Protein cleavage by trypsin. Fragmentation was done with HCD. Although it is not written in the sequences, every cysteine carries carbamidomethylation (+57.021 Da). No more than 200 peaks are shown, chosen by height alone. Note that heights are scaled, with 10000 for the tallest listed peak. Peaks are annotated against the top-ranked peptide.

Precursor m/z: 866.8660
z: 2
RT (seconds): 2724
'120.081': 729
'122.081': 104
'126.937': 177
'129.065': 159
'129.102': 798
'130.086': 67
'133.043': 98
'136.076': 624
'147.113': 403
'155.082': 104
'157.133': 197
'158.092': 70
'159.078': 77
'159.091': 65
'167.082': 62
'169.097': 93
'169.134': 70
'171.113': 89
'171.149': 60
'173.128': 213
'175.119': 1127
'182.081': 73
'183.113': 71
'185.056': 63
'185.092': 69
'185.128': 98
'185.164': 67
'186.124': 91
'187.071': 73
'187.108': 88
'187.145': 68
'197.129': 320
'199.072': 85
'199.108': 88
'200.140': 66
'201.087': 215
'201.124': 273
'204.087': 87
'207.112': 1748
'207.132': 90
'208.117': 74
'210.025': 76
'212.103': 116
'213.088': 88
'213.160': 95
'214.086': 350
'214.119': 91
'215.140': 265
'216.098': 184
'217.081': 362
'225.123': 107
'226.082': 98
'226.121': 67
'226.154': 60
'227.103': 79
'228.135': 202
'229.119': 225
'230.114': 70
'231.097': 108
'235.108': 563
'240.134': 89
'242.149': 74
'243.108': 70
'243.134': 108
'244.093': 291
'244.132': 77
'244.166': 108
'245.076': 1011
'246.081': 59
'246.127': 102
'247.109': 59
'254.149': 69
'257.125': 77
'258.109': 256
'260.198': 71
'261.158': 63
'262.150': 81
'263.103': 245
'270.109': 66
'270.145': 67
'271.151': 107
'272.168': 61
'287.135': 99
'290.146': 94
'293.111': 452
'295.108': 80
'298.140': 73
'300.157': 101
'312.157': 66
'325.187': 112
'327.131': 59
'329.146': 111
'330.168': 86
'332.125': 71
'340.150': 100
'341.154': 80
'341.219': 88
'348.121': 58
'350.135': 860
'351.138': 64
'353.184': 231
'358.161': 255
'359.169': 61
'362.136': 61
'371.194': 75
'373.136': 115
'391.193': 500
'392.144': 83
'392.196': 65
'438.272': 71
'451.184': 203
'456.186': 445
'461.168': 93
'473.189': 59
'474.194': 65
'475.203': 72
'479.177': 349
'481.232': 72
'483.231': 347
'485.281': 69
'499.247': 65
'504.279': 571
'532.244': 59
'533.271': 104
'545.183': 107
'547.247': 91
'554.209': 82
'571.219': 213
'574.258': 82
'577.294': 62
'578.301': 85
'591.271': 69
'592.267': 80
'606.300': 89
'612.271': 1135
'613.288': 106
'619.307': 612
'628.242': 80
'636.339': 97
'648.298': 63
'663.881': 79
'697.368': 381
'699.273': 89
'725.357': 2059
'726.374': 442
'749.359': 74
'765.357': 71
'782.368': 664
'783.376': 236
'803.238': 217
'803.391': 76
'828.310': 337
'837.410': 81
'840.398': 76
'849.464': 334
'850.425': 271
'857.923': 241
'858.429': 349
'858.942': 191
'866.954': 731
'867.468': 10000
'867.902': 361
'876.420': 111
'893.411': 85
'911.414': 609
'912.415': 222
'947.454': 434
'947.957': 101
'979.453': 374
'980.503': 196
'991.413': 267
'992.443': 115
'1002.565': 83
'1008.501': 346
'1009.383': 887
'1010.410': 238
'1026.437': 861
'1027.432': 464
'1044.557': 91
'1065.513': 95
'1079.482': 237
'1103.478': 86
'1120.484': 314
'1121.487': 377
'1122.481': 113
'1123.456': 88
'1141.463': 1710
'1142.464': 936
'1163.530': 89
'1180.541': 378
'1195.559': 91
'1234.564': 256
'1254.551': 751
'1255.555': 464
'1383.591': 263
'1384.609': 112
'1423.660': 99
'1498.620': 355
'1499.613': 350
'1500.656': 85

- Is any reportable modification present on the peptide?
  No.

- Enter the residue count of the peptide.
  14 residues.

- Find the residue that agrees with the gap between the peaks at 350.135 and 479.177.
  The residue mass of glutamate (E) is 129.043, which matches the gap of 129.042.

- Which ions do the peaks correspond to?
  175.119 [y1], 290.146 [y2], 391.193 [y3], 504.279 [y4], 619.307 [y5], 782.368 [y6], 911.414 [y7], 1026.437 [y8], 1141.463 [y9], 1254.551 [y10], 1383.591 [y11], 1498.620 [y12], 235.108 [b2], 350.135 [b3], 479.177 [b4], 592.267 [b5], 158.092 [y1-NH3], 1123.456 [y9-H2O], 332.125 [b3-H2O], 461.168 [b4-H2O], 207.112 [a2], 451.184 [a4], 312.157 [int. DIT-H2O], 330.168 [int. DIT], 340.150 [int. DEL-H2O], 358.161 [int. DEL], 392.144 [int. FDE], 473.189 [int. DELD], 120.081 [F immonium], 136.076 [Y immonium], 208.117 [a2+i], 351.138 [b3+i], 392.196 [y3+i], 783.376 [y6+i], 912.415 [y7+i], 1027.432 [y8+i], 1142.464 [y9+i], 1255.555 [y10+i], 1499.613 [y12+i]

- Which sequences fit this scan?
  SFDELDDEYDITDR (confident, 99%)

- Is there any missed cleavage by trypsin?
  No site was missed.

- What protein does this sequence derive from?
  Unconventional myosin-XVIIIa (MYO18A, A0A2B4RZ65), residues 2221 to 2234.

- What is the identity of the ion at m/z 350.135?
  m/z 350.135 corresponds to b3, i.e. the first 3 residues (SFD), charge 1+.